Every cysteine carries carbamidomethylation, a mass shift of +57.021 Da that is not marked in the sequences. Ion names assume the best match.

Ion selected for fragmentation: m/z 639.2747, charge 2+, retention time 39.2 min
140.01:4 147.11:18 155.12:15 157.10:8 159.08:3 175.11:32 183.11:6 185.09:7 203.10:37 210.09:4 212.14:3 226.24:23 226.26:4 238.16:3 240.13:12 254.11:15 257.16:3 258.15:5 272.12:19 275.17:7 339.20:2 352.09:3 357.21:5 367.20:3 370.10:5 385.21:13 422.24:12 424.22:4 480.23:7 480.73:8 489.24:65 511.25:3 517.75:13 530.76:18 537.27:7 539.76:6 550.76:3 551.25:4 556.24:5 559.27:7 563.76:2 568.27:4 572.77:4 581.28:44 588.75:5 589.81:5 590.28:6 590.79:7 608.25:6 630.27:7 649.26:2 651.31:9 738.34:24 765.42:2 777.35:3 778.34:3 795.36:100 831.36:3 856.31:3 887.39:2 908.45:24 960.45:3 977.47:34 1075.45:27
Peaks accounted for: 795.36: y7, 489.24: y9-H3PO4^2, 203.10: b2, 977.47: y9-H3PO4, 175.11: a2, 1075.45: y9, 908.45: y8, 738.34: y6, 272.12: b3-H3PO4, 147.11: y1, 385.21: b4-H3PO4, 422.24: y3, 651.31: y5, 537.27: y4, 185.09: b2-H2O, 630.27: precursor-H2O^2, 275.17: y2, 539.76: y10-H3PO4^2, 590.28: precursor-H3PO4^2, 258.15: y2-NH3, 588.75: y10^2, 370.10: b3, 778.34: y7-NH3, 777.35: y7-H2O, 257.16: y2-H2O, 352.09: b3-H2O, 856.31: b8
Proposed peptides:
#1 TTS[+79.9663]LGSNDFQK | very strong, 99%
Mods: phosphorylation on S3
Elemental formula: C50H81N14O23P
Theoretical neutral mass: 1276.5337 Da
Explained intensity: 64%
Backbone bonds with an ion: 10 of 10
Observed mass: 1276.535 Da
Order taken from the database: none

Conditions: This one is from Arabidopsis thaliana. Recorded for this sample: strain: Col-0; genotype: wild type; material: shoot; treatment: abscisic acid (ABA); dose: 50 µM; time: 90 min; extract: phosphopeptide enrichment (HAMMOC). Digested with trypsin. Instrument: Q Exactive, HCD.